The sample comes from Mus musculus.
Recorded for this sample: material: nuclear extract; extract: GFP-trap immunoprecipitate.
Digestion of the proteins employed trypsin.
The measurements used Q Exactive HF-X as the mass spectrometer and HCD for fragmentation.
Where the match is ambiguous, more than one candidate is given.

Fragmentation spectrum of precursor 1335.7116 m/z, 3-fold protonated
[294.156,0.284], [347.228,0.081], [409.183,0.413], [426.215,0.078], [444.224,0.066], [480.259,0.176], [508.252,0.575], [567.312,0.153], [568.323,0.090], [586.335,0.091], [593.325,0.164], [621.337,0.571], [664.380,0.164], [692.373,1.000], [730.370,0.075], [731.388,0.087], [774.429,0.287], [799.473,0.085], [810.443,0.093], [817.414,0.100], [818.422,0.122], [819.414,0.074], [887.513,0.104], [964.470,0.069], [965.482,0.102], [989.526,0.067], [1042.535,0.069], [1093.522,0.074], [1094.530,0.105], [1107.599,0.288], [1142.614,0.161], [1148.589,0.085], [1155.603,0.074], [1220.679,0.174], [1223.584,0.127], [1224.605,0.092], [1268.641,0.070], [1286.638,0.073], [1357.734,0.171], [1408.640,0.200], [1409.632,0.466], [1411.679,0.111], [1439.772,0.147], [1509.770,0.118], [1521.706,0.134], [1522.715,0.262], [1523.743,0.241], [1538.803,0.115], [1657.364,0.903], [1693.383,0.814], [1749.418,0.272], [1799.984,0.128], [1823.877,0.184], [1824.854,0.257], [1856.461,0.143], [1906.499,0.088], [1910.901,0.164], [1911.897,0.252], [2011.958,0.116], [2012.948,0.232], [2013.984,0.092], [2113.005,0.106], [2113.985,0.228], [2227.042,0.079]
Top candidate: GHVDVLAPTVQELAALEKEAQTSFLHLGYLPNQLFR
Confidence: 0.90
Modified residues: none
Formula: C183H286N48O53
Precursor mass error: -0.8 ppm
Explained intensity: 46%
Bond coverage: 11 of 35
Measured neutral mass: 4004.113 Da
Labelled peaks:
  294.156 b3
  409.183 b4
  480.259 a5
  508.252 b5
  621.337 b6
  664.380 a7
  692.373 b7
  774.429 y6
  887.513 y7
  989.526 b10
  1107.599 y9
  1142.614 b22-NH3 2+
  1220.679 y10
  1357.734 y11
  1657.364 y29 2+
  1749.418 y31 2+
  1856.461 y33 2+
Likely interfering peptide: IGWSLTTSGMLLGEEEFSYGYSLK, charge 2, m/z 1334.64; its peaks: y3 347.228, b4 444.224, y5 567.312, y7 817.414, y9 1093.522, y13 1521.706